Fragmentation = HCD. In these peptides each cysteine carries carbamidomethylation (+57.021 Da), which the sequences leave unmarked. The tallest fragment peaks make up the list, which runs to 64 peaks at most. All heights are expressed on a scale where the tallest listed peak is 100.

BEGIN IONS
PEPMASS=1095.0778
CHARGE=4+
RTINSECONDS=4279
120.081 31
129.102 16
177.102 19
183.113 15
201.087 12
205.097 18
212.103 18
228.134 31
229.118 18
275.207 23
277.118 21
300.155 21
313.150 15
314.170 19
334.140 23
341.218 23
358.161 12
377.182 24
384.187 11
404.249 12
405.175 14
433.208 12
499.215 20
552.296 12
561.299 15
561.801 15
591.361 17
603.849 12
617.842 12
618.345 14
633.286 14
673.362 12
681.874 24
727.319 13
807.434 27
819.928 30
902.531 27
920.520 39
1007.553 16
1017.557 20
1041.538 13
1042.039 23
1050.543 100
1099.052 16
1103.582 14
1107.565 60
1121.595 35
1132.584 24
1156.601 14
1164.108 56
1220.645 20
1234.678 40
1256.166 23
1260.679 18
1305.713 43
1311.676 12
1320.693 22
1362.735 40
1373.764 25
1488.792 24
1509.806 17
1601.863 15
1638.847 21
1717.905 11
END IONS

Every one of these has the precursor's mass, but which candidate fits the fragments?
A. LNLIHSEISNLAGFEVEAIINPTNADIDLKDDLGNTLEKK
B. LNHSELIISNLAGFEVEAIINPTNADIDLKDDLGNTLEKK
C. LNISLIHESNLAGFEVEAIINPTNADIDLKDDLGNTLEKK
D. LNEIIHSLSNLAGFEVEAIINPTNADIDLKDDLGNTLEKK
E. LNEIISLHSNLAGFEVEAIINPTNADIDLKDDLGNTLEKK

Choice A (LNLIHSEISNLAGFEVEAIINPTNADIDLKDDLGNTLEKK).

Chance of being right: 0.99
Peak annotations: 275.207 [y2] | 404.249 [y3] | 902.531 [y8] | 1017.557 [y9] | 1132.584 [y10] | 1260.679 [y11] | 1373.764 [y12] | 1488.792 [y13] | 1601.863 [y14] | 1050.543 [y19++] | 1107.565 [y20++] | 1164.108 [y21++] | 1220.645 [y22++] | 1256.166 [y23++] | 1320.693 [y24++] | 228.134 [b2] | 341.218 [b3] | 591.361 [b5] | 807.434 [b7] | 920.520 [b8] | 1007.553 [b9] | 1121.595 [b10] | 561.299 [b10++] | 1234.678 [b11] | 617.842 [b11++] | 1305.713 [b12] | 1362.735 [b13] | 681.874 [b13++] | 1509.806 [b14] | 1638.847 [b15] | 819.928 [b15++] | 129.102 [y1-H2O] | 1041.538 [y19-H2O++] | 1042.039 [y19-NH3++] | 1099.052 [y20-NH3++] | 1311.676 [y24-H2O++] | 1103.582 [b10-H2O] | 552.296 [b10-H2O++] | 673.362 [b13-NH3++] | 177.102 [int GF-CO] | 201.087 [int EA] | 205.097 [int GF] | 212.103 [int NP] | 229.118 [int EV] | 277.118 [int FE] | 300.155 [int VEA] | 313.150 [int NPT] | 314.170 [int EAI] | 334.140 [int GFE] | 358.161 [int EVE] | 384.187 [int PTNA] | 405.175 [int AGFE] | 433.208 [int GFEV] | 499.215 [int PTNAD] | 120.081 [F immonium] | 561.801 [b10++ isotope] | 618.345 [b11++ isotope]